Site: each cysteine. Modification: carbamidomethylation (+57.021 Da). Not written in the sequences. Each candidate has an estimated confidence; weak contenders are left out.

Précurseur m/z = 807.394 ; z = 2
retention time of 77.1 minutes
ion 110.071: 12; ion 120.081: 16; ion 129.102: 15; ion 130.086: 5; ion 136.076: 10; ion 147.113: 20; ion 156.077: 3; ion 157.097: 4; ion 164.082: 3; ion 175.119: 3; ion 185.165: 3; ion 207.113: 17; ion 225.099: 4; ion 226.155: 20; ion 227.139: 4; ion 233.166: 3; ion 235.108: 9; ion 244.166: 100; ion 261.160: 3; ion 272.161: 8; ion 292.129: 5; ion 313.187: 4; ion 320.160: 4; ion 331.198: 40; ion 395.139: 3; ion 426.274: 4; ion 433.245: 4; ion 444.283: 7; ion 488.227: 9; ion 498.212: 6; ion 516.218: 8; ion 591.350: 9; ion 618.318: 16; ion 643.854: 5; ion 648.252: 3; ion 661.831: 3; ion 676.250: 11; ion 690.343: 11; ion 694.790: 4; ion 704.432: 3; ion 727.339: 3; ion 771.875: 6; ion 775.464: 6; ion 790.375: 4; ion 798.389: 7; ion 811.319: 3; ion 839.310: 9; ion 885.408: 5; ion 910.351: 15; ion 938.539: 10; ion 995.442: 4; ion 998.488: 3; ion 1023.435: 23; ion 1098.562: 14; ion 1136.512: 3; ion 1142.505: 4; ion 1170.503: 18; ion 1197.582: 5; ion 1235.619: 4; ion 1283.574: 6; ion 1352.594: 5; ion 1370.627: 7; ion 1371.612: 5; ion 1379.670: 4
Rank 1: AYGSHCYALFLSPK (confidence 99%)
PTMs: only the fixed ones | Chemical formula: C75H108N18O20S | Matched intensity: 89% | Backbone bonds with an ion: 13 of 13 | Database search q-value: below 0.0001 | From protein: Regenerating islet-derived protein 3-alpha (REG3A, Q06141) | Observed mass: 1612.773 Da | Order not shown by the fragments: none
Assigned peaks:
ion 110.071: 12 "imm. H"; ion 120.081: 16 "imm. F"; ion 129.102: 15 "y(1)-H2O"; ion 130.086: 5 "y(1)-NH3"; ion 136.076: 10 "imm. Y"; ion 147.113: 20 "y(1)"; ion 156.077: 3 "unknown"; ion 157.097: 4 "unknown"; ion 164.082: 3 "unknown"; ion 175.119: 3 "unknown"; ion 185.165: 3 "unknown"; ion 207.113: 17 "a(2)"; ion 225.099: 4 "int SH"; ion 226.155: 20 "y(2)-H2O"; ion 227.139: 4 "y(2)-NH3"; ion 233.166: 3 "int LF-CO"; ion 235.108: 9 "b(2)"; ion 244.166: 100 "y(2)"; ion 261.160: 3 "int LF"; ion 272.161: 8 "unknown"; ion 292.129: 5 "b(3)"; ion 313.187: 4 "y(3)-H2O"; ion 320.160: 4 "unknown"; ion 331.198: 40 "y(3)"; ion 395.139: 3 "int CYA"; ion 426.274: 4 "y(4)-H2O"; ion 433.245: 4 "unknown"; ion 444.283: 7 "y(4)"; ion 488.227: 9 "a(5)"; ion 498.212: 6 "b(5)-H2O"; ion 516.218: 8 "b(5)"; ion 591.350: 9 "y(5)"; ion 618.318: 16 "y(10)²⁺"; ion 643.854: 5 "unknown"; ion 648.252: 3 "a(6)"; ion 661.831: 3 "y(11)²⁺"; ion 676.250: 11 "b(6)"; ion 690.343: 11 "y(12)²⁺"; ion 694.790: 4 "unknown"; ion 704.432: 3 "y(6)"; ion 727.339: 3 "unknown"; ion 771.875: 6 "y(13)²⁺"; ion 775.464: 6 "y(7)"; ion 790.375: 4 "unknown"; ion 798.389: 7 "precursor-H2O²⁺"; ion 811.319: 3 "a(7)"; ion 839.310: 9 "b(7)"; ion 885.408: 5 "unknown"; ion 910.351: 15 "b(8)"; ion 938.539: 10 "y(8)"; ion 995.442: 4 "a(9)"; ion 998.488: 3 "unknown"; ion 1023.435: 23 "b(9)"; ion 1098.562: 14 "y(9)"; ion 1136.512: 3 "unknown"; ion 1142.505: 4 "a(10)"; ion 1170.503: 18 "b(10)"; ion 1197.582: 5 "unknown"; ion 1235.619: 4 "y(10)"; ion 1283.574: 6 "b(11)"; ion 1352.594: 5 "b(12)-H2O"; ion 1370.627: 7 "b(12)"; ion 1371.612: 5 "unknown"; ion 1379.670: 4 "y(12)"

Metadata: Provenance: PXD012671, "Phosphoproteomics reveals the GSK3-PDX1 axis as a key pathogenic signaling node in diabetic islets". Organisms in this study: Homo sapiens and Mus musculus. Conditions of this sample: material: pancreatic islets. Cleaved with trypsin. Mass spectrometer Q Exactive, fragmentation HCD.